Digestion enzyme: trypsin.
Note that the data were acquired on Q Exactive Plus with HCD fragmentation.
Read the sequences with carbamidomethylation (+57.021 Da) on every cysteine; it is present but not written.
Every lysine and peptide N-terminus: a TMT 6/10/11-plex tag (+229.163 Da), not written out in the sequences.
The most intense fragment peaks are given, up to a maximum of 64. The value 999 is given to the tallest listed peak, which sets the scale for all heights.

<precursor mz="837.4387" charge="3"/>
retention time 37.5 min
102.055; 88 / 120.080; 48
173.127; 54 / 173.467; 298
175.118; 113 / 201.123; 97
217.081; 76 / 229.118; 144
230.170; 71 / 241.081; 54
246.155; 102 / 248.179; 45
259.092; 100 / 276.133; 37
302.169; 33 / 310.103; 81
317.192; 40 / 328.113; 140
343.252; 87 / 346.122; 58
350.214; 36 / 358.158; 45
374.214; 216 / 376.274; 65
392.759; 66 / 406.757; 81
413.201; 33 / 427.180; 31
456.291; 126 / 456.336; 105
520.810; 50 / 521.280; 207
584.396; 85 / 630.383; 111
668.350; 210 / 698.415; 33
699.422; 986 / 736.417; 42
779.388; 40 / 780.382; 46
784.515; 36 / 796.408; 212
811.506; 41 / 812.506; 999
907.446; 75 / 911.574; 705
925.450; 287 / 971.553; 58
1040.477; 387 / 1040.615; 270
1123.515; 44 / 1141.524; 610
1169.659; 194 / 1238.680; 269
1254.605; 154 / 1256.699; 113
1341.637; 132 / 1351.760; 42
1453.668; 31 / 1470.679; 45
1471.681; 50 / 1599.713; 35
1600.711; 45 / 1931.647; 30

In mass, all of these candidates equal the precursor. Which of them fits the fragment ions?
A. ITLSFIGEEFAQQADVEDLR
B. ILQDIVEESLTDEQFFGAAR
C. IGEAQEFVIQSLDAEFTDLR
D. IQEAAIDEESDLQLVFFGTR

ILQDIVEESLTDEQFFGAAR, listed as B.

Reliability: firm, 99%
Identified fragments:
102.055	imm E
120.080	imm F
173.127	internal-SL-CO
175.118	y1
201.123	internal-SL
217.081	internal-ES
229.118	internal-DI
230.170	whole tag
241.081	internal-EE-H2O
246.155	y2
259.092	internal-EE
276.133	internal-QF
302.169	internal-SLT
317.192	y3
328.113	internal-EES-H2O
343.252	b1
346.122	internal-EES
358.158	internal-VEE
374.214	y4
456.336	b2
521.280	y5
584.396	b3
668.350	y6
699.422	b4
779.388	y7-NH3
784.515	a5
796.408	y7
812.506	b5
907.446	y8-H2O
911.574	b6
925.450	y8
1040.477	y9
1040.615	b7
1123.515	y10-H2O
1141.524	y10
1169.659	b8
1238.680	b9-H2O
1254.605	y11
1256.699	b9
1341.637	y12
1351.760	b10-H2O
1453.668	y13-NH3
1470.679	y13
1471.681	y13 iso1
1599.713	y14
1600.711	y14 iso1